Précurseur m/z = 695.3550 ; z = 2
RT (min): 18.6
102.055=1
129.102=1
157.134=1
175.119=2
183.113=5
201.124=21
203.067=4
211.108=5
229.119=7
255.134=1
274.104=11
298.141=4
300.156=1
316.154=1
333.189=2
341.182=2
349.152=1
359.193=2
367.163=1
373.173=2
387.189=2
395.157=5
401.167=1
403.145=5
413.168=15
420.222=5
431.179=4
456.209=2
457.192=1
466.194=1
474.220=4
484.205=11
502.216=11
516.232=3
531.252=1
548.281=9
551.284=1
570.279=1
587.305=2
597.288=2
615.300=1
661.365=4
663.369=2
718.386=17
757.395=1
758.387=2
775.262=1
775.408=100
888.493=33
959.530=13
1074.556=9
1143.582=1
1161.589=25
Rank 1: EVSDAIGGIQSGTR (high)
Modified residues: none
Chemical formula: C56H96N18O23
Calculated mass: 1388.6896 Da
Precursor mass error: +4.2 ppm
Backbone bonds with an ion: 11 of 13
Measured neutral mass: 1388.695 Da
Residues whose order the peaks leave open: E1-V2, G12-T13
Fragment ions:
y8	775.41
y9	888.49
y12	1161.59
a2	201.12
y7	718.39
b4-H2O	413.17
y10	959.53
b5-H2O	484.21
internal-SDA	274.10
b5	502.22
y5	548.28
y11	1074.56
b2	229.12
y4	420.22
b2-H2O	211.11
internal-SD	203.07
y6	661.37
a5	474.22
b3-H2O	298.14
b4	431.18
internal-SDAI	387.19
y3	333.19
y1	175.12
internal-VSDA	373.17
y8-NH3	758.39
b6-H2O	597.29
a6	587.31
b6	615.30
internal-DAI	300.16
y12-H2O	1143.58
y5-NH3	531.25
b3	316.15
a1	102.06
y8-H2O	757.40

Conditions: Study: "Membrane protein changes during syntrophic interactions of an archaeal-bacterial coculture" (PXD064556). The study covers Nitratidesulfovibrio vulgaris str. Hildenborough and Methanococcus maripaludis S2. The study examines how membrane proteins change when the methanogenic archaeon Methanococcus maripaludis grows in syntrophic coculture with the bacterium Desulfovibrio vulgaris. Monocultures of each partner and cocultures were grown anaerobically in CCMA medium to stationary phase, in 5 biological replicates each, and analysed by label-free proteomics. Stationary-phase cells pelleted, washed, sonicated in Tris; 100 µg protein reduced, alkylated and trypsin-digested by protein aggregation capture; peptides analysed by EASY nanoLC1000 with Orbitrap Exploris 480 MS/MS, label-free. Recorded for this sample: material: whole cells; medium: CCMA medium, anaerobic, 37 °C; time: stationary phase. The enzyme used for digestion was trypsin. These are HCD spectra acquired on Orbitrap Exploris 480.